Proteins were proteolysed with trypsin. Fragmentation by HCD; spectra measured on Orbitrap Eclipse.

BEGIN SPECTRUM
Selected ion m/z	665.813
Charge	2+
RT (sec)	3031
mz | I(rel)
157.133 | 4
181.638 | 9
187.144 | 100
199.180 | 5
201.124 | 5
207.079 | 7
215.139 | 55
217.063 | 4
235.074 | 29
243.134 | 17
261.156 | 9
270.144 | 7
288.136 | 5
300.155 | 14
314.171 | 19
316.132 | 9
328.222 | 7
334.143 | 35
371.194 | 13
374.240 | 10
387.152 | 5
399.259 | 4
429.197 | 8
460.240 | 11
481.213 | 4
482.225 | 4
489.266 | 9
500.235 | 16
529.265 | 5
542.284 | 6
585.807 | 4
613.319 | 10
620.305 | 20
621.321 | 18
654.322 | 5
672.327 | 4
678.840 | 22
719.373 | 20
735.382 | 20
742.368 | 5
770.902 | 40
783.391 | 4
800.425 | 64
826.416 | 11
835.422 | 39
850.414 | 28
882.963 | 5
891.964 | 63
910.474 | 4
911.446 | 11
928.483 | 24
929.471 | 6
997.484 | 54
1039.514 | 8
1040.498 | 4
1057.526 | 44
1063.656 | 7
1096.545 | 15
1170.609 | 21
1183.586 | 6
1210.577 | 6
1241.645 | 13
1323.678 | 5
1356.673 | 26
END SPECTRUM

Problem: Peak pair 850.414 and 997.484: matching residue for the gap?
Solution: It works out to 147.070, which fits phenylalanine (F) (residue mass 147.068).

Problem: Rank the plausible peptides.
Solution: M(+15.99)SVFMVMDLNK
How sure: 99%

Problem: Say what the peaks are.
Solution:
| m/z | ion |
|---|---|
| 997.484 | y8 |
| 334.143 | b3 |
| 235.074 | b2 |
| 850.414 | y7 |
| 719.373 | y6 |
| 620.305 | y5 |
| 1096.545 | y9 |
| 374.240 | y3 |
| 261.156 | y2 |
| 489.266 | y4 |
| 316.132 | b3-H2O |
| 270.144 | b3-CH4SO |
| 207.079 | a2 |
| 1183.586 | y10 |
| 481.213 | b4 |
| 217.063 | b2-H2O |